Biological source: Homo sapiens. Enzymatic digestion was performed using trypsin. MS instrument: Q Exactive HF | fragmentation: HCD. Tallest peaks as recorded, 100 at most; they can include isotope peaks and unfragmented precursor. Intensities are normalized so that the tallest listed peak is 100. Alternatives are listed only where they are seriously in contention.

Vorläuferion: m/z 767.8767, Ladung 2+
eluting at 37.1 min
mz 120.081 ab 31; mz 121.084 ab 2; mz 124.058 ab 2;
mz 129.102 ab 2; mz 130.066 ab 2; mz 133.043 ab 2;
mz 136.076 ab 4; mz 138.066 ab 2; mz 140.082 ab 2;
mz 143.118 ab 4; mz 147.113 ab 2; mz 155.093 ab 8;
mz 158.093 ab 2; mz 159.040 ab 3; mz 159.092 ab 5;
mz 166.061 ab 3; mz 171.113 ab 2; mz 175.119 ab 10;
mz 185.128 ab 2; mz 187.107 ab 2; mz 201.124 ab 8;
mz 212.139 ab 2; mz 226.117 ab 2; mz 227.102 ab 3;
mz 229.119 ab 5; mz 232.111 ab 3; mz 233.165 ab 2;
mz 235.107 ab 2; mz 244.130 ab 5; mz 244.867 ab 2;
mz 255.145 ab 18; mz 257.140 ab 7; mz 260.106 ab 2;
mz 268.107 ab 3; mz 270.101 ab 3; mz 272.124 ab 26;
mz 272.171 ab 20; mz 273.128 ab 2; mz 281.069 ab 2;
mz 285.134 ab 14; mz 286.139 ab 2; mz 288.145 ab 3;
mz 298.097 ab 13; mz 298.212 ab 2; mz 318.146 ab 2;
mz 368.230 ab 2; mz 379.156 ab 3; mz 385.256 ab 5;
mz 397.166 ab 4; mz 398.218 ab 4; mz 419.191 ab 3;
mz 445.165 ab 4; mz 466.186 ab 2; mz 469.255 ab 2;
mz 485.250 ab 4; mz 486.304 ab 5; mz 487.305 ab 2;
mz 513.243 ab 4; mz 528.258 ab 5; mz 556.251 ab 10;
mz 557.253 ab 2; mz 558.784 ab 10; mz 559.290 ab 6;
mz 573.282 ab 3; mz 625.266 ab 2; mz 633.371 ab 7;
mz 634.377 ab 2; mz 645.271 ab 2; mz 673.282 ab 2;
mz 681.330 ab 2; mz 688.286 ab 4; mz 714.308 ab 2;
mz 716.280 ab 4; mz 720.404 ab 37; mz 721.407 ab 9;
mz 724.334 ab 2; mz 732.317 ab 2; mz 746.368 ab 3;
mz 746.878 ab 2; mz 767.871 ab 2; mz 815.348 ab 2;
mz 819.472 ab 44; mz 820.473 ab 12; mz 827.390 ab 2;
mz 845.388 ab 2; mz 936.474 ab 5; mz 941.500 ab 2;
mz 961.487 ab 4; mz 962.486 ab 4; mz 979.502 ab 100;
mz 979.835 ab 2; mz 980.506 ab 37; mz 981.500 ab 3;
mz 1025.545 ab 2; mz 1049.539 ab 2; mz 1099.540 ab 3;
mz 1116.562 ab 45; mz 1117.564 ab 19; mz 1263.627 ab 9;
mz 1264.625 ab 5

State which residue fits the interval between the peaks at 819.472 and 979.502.
Spacing 160.030 -> cysteine (C) with carbamidomethylation, residue mass 160.031.

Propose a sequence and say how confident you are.
[Carbamyl]-DLFHC[Carbamidomethyl]VSFTLPR - fairly confident, 85%

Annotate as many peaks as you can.
y1 175.12
y2 272.17
y3 385.26
y4 486.30
y5 633.37
y6 720.40
y7 819.47
y8 979.50
y9 1116.56
y9²⁺ 558.78
y10 1263.63
b1 159.04
b2 272.12
b3 419.19
b4 556.25
b5 716.28
b6 815.35
y1-NH3 158.09
y2-NH3 255.15
y3-NH3 368.23
y8-H2O 961.49
y9-NH3 1099.54
a2 244.13
a4 528.26
a5 688.29
int. VS 187.11
int. C[Carbamidomethyl]V-CO 232.11
int. SF 235.11
int. FH-CO 257.14
int. C[Carbamidomethyl]V 260.11
int. HC[Carbamidomethyl]-CO 270.10
int. FH 285.13
int. HC[Carbamidomethyl] 298.10
int. HC[Carbamidomethyl]V 397.17
int. LFH 398.22
int. FHC[Carbamidomethyl] 445.17
F immonium 120.08
C(cam) immonium 133.04
F immonium isotope 121.08
b2 isotope 273.13
int. FH isotope 286.14
y4 isotope 487.31
b4 isotope 557.25
y9²⁺ isotope 559.29
y5 isotope 634.38
y6 isotope 721.41
y7 isotope 820.47
y8-H2O isotope 962.49
y8 isotope 980.51
y9 isotope 1117.56
y10 isotope 1264.63

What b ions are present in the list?
b1, b2, b3, b4, b5 and b6.